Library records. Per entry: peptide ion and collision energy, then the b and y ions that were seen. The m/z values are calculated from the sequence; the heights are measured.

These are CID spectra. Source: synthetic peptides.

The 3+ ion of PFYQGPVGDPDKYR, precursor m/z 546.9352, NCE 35
(697.839;100) <y12^2>
(771.373;31) <y13^2>
(339.682;22) <y5^2>
(678.357;13) <y5>
(616.307;12) <y11^2>
(536.250;10) <b4>
(245.128;10) <b2>
(581.304;9) <y4>
(690.325;8) <b6>
(466.277;8) <y3>
(961.441;7) <b9>
(425.706;7) <y7^2>
(593.272;6) <b5>
(850.405;6) <y7>
(523.767;6) <y9^2>
(408.192;6) <b3>
(475.241;4) <y8^2>
(651.312;4) <b12^2>
(793.384;3) <y6>
(338.182;3) <y2>
(732.843;3) <b13^2>
(552.278;3) <y10^2>
(789.393;3) <b7>
(175.119;3) <y1>
(397.196;2) <y6^2>
(1103.548;2) <y10>
(949.474;1) <y8>
(291.156;1) <y4^2>
(846.414;1) <b8>
(1058.494;1) <b10>
(1046.526;1) <y9>
(1173.521;1) <b11>

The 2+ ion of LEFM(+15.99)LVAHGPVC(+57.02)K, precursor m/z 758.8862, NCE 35
(637.823;100) <y11^2>
(560.286;91) <y5>
(768.382;68) <y7>
(697.345;64) <y6>
(957.486;54) <b8>
(867.451;53) <y8>
(605.818;48) <b11^2>
(1210.629;46) <b11>
(503.265;35) <y4>
(980.535;33) <y9>
(1014.508;33) <b9>
(307.143;26) <y2>
(685.833;15) <b12^2>
(702.344;13) <y12^2>
(820.427;12) <b7>
(1370.660;12) <b12>
(650.322;11) <b5>
(537.238;11) <b4>
(564.289;11) <y10^2>
(1274.638;10) <y11>
(1127.570;8) <y10>
(406.212;7) <y3>
(390.202;7) <b3>
(243.134;5) <b2>
(434.229;3) <y8^2>
(556.284;2) <b10^2>
(1111.560;2) <b10>
(490.771;2) <y9^2>
(479.247;1) <b8^2>
(349.176;1) <y6^2>
(384.695;1) <y7^2>
(1403.681;1) <y12>

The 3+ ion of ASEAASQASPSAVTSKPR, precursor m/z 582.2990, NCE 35
(658.352;100) <y13^2>
(693.870;74) <y14^2>
(550.807;60) <y11^2>
(729.389;52) <y15^2>
(515.288;38) <y10^2>
(614.836;30) <y12^2>
(793.910;25) <y16^2>
(430.193;13) <b5>
(517.225;10) <b6>
(359.156;10) <b4>
(471.772;10) <y9^2>
(716.321;9) <b8>
(645.284;8) <b7>
(288.119;6) <b3>
(487.299;5) <y4>
(837.426;2) <y17^2>
(785.889;2) <b17^2>
(758.452;2) <y7>
(272.172;2) <y2>
(942.537;1) <y9>
(803.353;1) <b9>
(294.677;1) <y5^2>
(588.346;1) <y5>
(687.415;1) <y6>
(737.363;1) <b16^2>
(244.153;1) <y4^2>
(423.246;1) <y8^2>
(400.267;1) <y3>
(845.484;1) <y8>
(175.119;1) <y1>
(344.211;1) <y6^2>
(1029.569;1) <y10>
(900.406;1) <b10>
(200.637;1) <y3^2>
(1100.606;1) <y11>
(987.438;1) <b11>
(1157.543;1) <b13>
(1386.734;1) <y14>
(1315.696;1) <y13>

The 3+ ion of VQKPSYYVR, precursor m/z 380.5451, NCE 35
(456.751;100) <y7^2>
(520.780;48) <y8^2>
(437.251;20) <y3>
(784.399;13) <y6>
(228.134;10) <b2>
(274.187;9) <y2>
(392.703;6) <y6^2>
(352.192;4) <b6^2>
(219.129;3) <y3^2>
(600.314;3) <y4>
(300.661;3) <y4^2>
(344.177;2) <y5^2>
(175.119;2) <y1>
(433.724;1) <b7^2>
(703.377;1) <b6>
(687.346;1) <y5>
(270.661;1) <b5^2>
(540.314;1) <b5>
(356.229;1) <b3>
(483.258;1) <b8^2>
(227.145;1) <b4^2>
(453.282;1) <b4>
(866.441;1) <b7>
(137.597;1) <y2^2>
(912.494;1) <y7>

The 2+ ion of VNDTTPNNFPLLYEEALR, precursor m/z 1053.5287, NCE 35
(1575.817;100) <y13>
(1103.609;88) <y9>
(780.389;34) <y6>
(1250.678;25) <y10>
(788.412;22) <y13^2>
(1003.448;15) <b9>
(1003.995;15) <y17^2>
(617.325;13) <y5>
(893.473;11) <y7>
(838.936;11) <y14^2>
(1364.721;8) <y11>
(1326.669;8) <b12>
(531.241;7) <b5>
(1676.864;5) <y14>
(1489.732;5) <b13>
(488.283;4) <y4>
(856.380;4) <b8>
(1006.557;3) <y8>
(1931.938;3) <b17>
(1478.764;3) <y12>
(1213.585;2) <b11>
(359.240;2) <y3>
(1618.775;2) <b14>
(1747.817;1) <b15>
(742.337;1) <b7>
(430.193;1) <b4>
(1777.912;1) <y15>
(329.146;1) <b3>
(1818.854;1) <b16>
(1100.501;1) <b10>
(1892.939;1) <y16>
(628.294;1) <b6>
(552.308;1) <y9^2>

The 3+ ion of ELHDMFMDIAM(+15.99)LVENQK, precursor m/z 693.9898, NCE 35
(518.257;100) <y4>
(617.325;99) <y5>
(732.322;99) <b12^2>
(781.856;83) <b13^2>
(846.378;82) <b14^2>
(675.780;72) <b11^2>
(389.214;71) <y3>
(730.409;50) <y6>
(967.428;41) <b16^2>
(602.262;40) <b10^2>
(877.445;36) <y7>
(903.399;33) <b15^2>
(566.744;29) <b9^2>
(773.329;26) <b6>
(948.482;24) <y8>
(439.226;20) <y7^2>
(904.369;19) <b7>
(474.745;18) <y8^2>
(1132.480;18) <b9>
(1019.396;17) <b8>
(1203.517;14) <b10>
(654.320;12) <y11^2>
(919.418;11) <y15^2>
(510.202;10) <b8^2>
(531.287;10) <y9^2>
(588.800;9) <y10^2>
(275.171;7) <y2>
(243.134;7) <b2>
(626.260;5) <b5>
(1176.593;4) <y10>
(975.960;3) <y16^2>
(850.888;3) <y14^2>
(1350.553;3) <b11>
(387.168;3) <b6^2>
(365.708;3) <y6^2>
(380.193;2) <b3>
(727.855;2) <y12^2>
(495.220;2) <b4>
(1463.637;1) <b12>
(1061.566;1) <y9>
(1562.705;1) <b13>
(309.166;1) <y5^2>
(1691.748;1) <b14>

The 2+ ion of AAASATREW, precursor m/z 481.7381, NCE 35
(473.235;100) <b6>
(591.289;40) <y4>
(758.379;33) <b8>
(410.701;30) <y7^2>
(749.358;23) <y6>
(662.326;22) <y5>
(820.395;19) <y7>
(372.188;15) <b5>
(629.337;12) <b7>
(205.097;11) <y1>
(490.241;11) <y3>
(301.151;9) <b4>
(214.119;8) <b3>
(334.140;4) <y2>
(143.081;4) <b2>
(446.220;3) <y8^2>
(379.693;2) <b8^2>
(375.182;1) <y6^2>
(331.666;1) <y5^2>
(315.172;1) <b7^2>
(891.432;1) <y8>
(296.148;1) <y4^2>